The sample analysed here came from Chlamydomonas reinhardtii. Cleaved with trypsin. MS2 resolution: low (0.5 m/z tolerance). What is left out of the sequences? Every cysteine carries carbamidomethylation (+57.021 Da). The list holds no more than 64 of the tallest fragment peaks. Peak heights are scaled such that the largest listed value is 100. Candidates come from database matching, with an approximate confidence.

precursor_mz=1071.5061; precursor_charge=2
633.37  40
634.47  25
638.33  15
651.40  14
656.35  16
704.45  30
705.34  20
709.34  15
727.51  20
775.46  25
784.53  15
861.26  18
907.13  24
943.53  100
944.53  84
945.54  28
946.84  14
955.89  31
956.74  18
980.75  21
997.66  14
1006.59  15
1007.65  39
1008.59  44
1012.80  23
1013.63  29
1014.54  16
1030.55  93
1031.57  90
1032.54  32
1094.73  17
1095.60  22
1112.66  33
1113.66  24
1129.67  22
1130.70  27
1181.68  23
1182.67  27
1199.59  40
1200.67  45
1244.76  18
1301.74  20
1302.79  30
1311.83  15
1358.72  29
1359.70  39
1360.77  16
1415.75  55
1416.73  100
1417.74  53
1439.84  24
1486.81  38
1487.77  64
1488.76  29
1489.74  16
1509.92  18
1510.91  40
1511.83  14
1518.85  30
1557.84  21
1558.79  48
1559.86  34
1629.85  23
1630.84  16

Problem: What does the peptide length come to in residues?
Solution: Residues: 27.

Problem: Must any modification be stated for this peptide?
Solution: Modifications to report: none.

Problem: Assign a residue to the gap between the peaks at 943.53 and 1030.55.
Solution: The gap equals 87.02 and corresponds to serine (S), which has a residue mass of 87.03.

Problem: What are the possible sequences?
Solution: AGVGSAAAAAGGGDVSPAAAGASEGGR
Chance of being right: 99%

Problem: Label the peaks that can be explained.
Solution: y7 at 633.37 | b9-H2O at 638.33 | y15(2+) at 651.40 | b9 at 656.35 | y8 at 704.45 | b10-H2O at 709.34 | b10 at 727.51 | y9 at 775.46 | b11 at 784.53 | y11 at 943.53 | y25(2+) at 1007.65 | b14 at 1013.63 | b14 13C at 1014.54 | y12 at 1030.55 | b15 at 1112.66 | b15 13C at 1113.66 | y13 at 1129.67 | b16-H2O at 1181.68 | b16 at 1199.59 | y14 at 1244.76 | y15 at 1301.74 | y16 at 1358.72 | y17 at 1415.75 | y18 at 1486.81 | b20 at 1509.92 | y19 at 1557.84

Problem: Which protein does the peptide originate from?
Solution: A-kinase anchor protein 7-like phosphoesterase domain-containing protein (CHLRE_06g268501v5, A0A2K3DN71), residues 167 to 193.

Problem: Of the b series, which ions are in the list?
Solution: b9, b10, b11, b14, b15, b16 and b20.

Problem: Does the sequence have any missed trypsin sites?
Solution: Count: 0.

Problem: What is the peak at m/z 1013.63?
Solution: For m/z 1013.63, the assignment is b14: the first 14 residues (AGVGSAAAAAGGGD), charge 1+.